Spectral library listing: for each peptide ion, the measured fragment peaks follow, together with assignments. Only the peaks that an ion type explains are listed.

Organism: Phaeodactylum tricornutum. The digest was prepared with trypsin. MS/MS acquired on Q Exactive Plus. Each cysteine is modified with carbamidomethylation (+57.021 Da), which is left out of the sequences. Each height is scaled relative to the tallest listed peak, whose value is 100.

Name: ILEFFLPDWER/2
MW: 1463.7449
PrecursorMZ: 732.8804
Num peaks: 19
102.055 15 Imm-E
120.081 100 Imm-F
159.091 12 Imm-W
175.118 46 y_1
183.148 22 LP-28 internal
199.180 56 a_2
211.143 11 LP internal
215.138 11 LE-28 internal
227.175 40 b_2
243.133 14 LE internal
249.122 10 EF-28 internal
277.117 10 EF internal
356.216 12 b_3
490.239 34 y_3
702.319 44 y_5
815.402 20 y_6
962.470 24 y_7
1109.535 24 y_8
1238.582 26 y_9
Certainty: high, 99%

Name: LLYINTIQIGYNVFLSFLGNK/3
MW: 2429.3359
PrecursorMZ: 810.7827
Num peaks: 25
186.124 17 NV-28 internal
199.181 76 a_2
214.118 18 NV internal
216.098 17 NT internal
227.175 62 b_2
244.129 41 y_2-17
249.160 27 LY-28 internal
261.158 35 y_2
277.154 17 LY internal
278.113 18 YN internal
311.170 21 INT-18 internal
318.177 59 y_3
329.182 19 INT internal
335.134 23 GYN internal
390.239 39 b_3
431.263 44 y_4
578.329 34 y_5
665.362 76 y_6
700.407 23 b_6-18
701.390 18 b_6-17
718.411 22 b_6
778.446 60 y_7
925.514 100 y_8
1138.628 24 y_10
1358.720 18 y_12
Certainty: high, 99%